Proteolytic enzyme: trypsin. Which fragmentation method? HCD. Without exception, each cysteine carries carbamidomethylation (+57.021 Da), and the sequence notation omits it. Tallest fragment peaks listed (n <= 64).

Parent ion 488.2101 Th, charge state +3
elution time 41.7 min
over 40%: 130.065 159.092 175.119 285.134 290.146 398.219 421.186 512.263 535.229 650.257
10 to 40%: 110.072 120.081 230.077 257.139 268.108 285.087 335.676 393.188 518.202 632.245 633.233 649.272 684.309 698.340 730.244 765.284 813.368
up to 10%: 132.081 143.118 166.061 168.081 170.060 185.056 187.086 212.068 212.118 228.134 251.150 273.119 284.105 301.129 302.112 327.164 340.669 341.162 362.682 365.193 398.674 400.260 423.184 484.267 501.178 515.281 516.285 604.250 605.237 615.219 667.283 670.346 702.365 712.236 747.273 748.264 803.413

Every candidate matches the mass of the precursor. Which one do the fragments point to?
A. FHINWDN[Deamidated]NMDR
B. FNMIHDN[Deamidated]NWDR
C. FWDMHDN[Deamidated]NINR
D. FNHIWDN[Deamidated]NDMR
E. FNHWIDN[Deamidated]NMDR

The answer is A, FHINWDN[Deamidated]NMDR. Matched b and y ions by option: 11 for A, 2 for B, 2 for C, 8 for D and 8 for E.

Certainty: very likely, 95%
Peak annotations: {"110.07": "imm. H", "120.08": "imm. F", "159.09": "imm. W", "175.12": "y(1)", "228.13": "int(IN)", "230.08": "int(N[Deamidated]N)", "251.15": "int(HI)", "257.14": "a(2)", "273.12": "y(2)-NH3", "285.13": "b(2)", "290.15": "y(2)", "301.13": "int(NW)", "302.11": "int(WD)", "340.67": "b(5)-H2O++", "341.16": "b(5)-NH3++", "365.19": "int(HIN)", "398.22": "b(3)", "398.67": "b(6)-NH3++", "421.19": "y(3)", "484.27": "a(4)", "512.26": "b(4)", "518.20": "y(4)-NH3", "535.23": "y(4)", "632.25": "y(5)-H2O", "633.23": "y(5)-NH3", "649.27": "y(10)-H2O++", "650.26": "y(5)", "670.35": "a(5)", "698.34": "b(5)", "747.27": "y(6)-H2O", "765.28": "y(6)", "813.37": "b(6)"}